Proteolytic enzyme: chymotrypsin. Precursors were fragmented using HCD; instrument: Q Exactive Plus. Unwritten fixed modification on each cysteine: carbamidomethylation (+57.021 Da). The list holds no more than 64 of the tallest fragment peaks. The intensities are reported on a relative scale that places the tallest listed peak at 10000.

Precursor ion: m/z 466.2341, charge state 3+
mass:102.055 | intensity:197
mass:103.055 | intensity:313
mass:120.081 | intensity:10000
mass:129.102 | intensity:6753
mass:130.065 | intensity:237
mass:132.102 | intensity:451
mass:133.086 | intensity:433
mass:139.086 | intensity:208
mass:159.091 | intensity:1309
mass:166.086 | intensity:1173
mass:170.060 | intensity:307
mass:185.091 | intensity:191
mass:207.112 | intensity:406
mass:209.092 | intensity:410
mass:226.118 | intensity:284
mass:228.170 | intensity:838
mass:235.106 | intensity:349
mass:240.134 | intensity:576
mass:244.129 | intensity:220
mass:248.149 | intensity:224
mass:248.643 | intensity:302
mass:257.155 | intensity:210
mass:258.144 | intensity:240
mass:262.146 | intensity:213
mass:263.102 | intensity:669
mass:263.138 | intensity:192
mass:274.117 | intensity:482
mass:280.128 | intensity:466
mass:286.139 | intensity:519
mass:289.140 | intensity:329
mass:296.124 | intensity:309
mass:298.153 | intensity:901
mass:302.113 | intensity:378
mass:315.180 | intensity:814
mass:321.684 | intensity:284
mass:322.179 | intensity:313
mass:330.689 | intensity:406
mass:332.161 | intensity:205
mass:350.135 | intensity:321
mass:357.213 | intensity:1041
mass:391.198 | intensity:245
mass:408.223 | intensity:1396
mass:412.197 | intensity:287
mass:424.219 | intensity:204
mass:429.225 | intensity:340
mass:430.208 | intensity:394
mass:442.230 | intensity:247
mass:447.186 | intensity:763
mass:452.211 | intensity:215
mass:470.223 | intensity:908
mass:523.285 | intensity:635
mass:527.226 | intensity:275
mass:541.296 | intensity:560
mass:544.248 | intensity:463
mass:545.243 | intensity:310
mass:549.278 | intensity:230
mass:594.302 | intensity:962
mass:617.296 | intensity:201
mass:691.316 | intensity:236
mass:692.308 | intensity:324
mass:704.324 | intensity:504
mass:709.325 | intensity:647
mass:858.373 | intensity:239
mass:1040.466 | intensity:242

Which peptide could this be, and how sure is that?
* VKEPSFDWKNF (98%)

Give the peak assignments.
102.055,imm. E
120.081,imm. F
159.091,imm. W
166.086,y1
185.091,int PS
207.112,int SF-CO
228.170,b2
235.106,int SF
240.134,int KE-H2O
258.144,int KE
262.146,b5-H2O++
263.102,y2-NH3
274.117,int DW-CO
280.128,y2
289.140,y4-NH3++
302.113,int DW
315.180,int WK
332.161,int PSF
350.135,int SFD
357.213,b3
391.198,y3-NH3
408.223,y3
429.225,int WKN
430.208,int DWK
442.230,int KEPS
447.186,int PSFD
523.285,b5-H2O
541.296,b5
544.248,int DWKN
594.302,y4
691.316,y5-H2O
692.308,y5-NH3
709.325,y5

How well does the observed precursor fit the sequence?
m/z calculated: 466.2347. Resulting error: -1.3 ppm.